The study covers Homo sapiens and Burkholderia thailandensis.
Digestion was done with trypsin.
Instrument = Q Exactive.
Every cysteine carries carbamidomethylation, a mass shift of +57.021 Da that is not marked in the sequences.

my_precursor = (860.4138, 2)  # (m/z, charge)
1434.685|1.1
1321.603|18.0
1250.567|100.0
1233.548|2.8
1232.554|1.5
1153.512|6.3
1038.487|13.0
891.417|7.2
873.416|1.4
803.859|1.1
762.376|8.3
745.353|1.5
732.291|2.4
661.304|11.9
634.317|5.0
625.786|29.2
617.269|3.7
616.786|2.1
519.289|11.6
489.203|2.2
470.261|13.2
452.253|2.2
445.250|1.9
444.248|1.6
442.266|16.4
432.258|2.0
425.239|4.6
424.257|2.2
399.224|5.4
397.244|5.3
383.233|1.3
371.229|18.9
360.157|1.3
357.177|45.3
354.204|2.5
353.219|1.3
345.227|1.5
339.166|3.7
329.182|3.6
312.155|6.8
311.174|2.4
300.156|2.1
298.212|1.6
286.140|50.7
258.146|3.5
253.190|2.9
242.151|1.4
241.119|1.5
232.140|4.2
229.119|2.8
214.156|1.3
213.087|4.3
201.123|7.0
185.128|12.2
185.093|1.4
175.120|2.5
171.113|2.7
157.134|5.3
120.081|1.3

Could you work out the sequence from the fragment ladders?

The precursor appears at m/z 860.4138 with charge 2+; its neutral mass is 1718.813 Da.

y fragments, read from the C-terminus, starting with one water and one proton (19.018):
y1 175.120: +156.102 = R
y2 232.140: +57.020 = G
y3 345.227: +113.087 = L/I
y4 432.258: +87.031 = S
y5 519.289: +87.031 = S
y6 634.317: +115.028 = D
y7 762.376: +128.059 = Q
y8 891.417: +129.041 = E
y9 1038.487: +147.070 = F
y10 1153.512: +115.025 = D
y11 1250.567: +97.055 = P
y12 1321.603: +71.036 = A
y13 1434.685: +113.082 = L/I
Last y -> MH+ (whole peptide): 285.14 = a gap (could be E + R, or V + W, in either order)

b series, N-terminal end first, starting from the mass of a proton (1.007):
b2 171.113: +170.106 = a gap (could be A + V, or G + L/I, in either order)
b3 286.140: +115.027 = D
b4 399.224: +113.084 = L/I
b5 470.261: +71.037 = A

That gives [gap 170.106]DLAPDFEQDSSLGR; these steps do not settle the rest. Leu and Ile weigh the same, so both are written L.

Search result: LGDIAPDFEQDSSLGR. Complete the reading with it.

Gap 170.106 -> LG (170.106)
Its calculated mass is 1718.811 Da, and the precursor gives 1718.813.

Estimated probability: 0.99
Explained peaks: 175.120: y1, 232.140: y2, 345.227: y3, 432.258: y4, 519.289: y5, 634.317: y6, 762.376: y7, 891.417: y8, 1038.487: y9, 1153.512: y10, 1250.567: y11, 625.786: y11^2+, 1321.603: y12, 661.304: y12^2+, 1434.685: y13, 171.113: b2, 286.140: b3, 399.224: b4, 470.261: b5, 745.353: y7-NH3, 1232.554: y11-H2O, 1233.548: y11-NH3, 616.786: y11-H2O^2+, 617.269: y11-NH3^2+, 452.253: b5-H2O, 258.146: a3, 371.229: a4, 442.266: a5, 157.134: int(IA-CO), 185.093: int(PD-CO), 185.128: int(IA), 201.123: int(SL), 213.087: int(PD), 229.119: int(DI), 300.156: int(DIA), 357.177: int(GDIA), 360.157: int(PDF), 120.081: imm. F